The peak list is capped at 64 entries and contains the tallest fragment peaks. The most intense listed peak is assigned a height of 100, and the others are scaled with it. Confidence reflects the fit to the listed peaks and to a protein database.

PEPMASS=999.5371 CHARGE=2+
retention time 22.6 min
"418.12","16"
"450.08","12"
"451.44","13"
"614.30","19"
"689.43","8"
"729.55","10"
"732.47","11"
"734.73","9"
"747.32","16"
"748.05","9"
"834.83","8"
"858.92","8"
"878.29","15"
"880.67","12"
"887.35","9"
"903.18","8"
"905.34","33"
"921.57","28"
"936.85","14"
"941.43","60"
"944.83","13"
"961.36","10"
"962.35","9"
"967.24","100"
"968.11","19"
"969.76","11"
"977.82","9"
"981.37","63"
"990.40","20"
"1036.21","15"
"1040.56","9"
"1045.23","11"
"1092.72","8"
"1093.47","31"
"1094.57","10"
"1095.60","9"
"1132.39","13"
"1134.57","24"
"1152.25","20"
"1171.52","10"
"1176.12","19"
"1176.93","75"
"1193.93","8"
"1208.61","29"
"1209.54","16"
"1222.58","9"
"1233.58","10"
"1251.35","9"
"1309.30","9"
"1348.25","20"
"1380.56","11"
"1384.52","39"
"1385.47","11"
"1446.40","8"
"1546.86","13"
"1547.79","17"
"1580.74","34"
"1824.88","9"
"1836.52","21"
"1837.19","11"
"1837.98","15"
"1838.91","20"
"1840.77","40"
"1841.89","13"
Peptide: (itraq8)-LSIATDYSNDYK(itraq8)
Estimated confidence: very strong
Mods: an iTRAQ 8-plex tag on the N-terminus and an iTRAQ 8-plex tag on K12
Monoisotopic mass: 1997.0567 Da
Precursor error: +1.5 ppm
Share of listed intensity explained: 29%
Source protein: Ceramide very long chain fatty acid hydroxylase SCS7 (SCS7, Q03529)
Residues the ladder does not order: Y7-N9
Marked peaks: 418.12 b1 | 451.44 y1 | 614.30 y2 | 689.43 b4 | 729.55 y3 | 747.32 y10++ | 887.35 b6-H2O | 905.34 b6 | 990.40 p-H2O++ | 1040.56 a7 | 1093.47 y6 | 1094.57 y6 isotope | 1208.61 y7 | 1209.54 y7 isotope | 1380.56 y9 | 1384.52 b10 | 1385.47 b10 isotope | 1547.79 b11 | 1580.74 y11

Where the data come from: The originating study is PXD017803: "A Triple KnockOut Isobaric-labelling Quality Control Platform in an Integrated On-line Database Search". Organism of origin: Saccharomyces cerevisiae. Protease: trypsin. Fragmentation was done with CID. Expect fragment mass errors of up to 0.5 m/z.